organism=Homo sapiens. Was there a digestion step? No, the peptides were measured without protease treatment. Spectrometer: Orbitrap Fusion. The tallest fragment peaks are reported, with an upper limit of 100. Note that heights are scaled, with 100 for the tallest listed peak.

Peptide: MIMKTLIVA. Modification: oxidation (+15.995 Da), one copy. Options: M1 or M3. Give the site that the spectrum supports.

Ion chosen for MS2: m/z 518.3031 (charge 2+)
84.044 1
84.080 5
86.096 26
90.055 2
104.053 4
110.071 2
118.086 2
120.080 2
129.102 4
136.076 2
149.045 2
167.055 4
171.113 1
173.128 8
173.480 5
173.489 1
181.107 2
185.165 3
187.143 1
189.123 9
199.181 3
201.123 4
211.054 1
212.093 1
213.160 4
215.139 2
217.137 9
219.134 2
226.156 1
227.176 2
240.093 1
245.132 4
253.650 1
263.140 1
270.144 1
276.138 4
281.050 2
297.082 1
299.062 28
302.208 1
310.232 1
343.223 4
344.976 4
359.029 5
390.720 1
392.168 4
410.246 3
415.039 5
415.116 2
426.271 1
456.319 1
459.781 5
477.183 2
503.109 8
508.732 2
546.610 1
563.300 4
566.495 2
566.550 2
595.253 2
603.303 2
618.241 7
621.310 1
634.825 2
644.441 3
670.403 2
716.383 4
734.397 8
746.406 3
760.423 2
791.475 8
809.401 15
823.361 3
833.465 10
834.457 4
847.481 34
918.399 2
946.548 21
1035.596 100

With the modification on M3 there is a fit to b2 at 245.132 and y7 at 791.475; with it on M1 there is not. The residue carrying it is M3: MIM(ox)KTLIVA.

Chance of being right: 99%
Assignments: 1035.596 = precursor; 847.481 = b7; 86.096 = immonium L/I; 946.548 = b8; 217.137 = a2; 189.123 = y2; 791.475 = y7; 734.397 = b6; 84.080 = immonium K-NH3; 104.053 = immonium M; 716.383 = b6-H2O; 392.168 = b3; 245.132 = b2; 644.441 = y6; 90.055 = y1; 603.303 = b5-H2O; 621.310 = b5; 302.208 = y3; 456.319 = internal KTLI; 171.113 = y2-H2O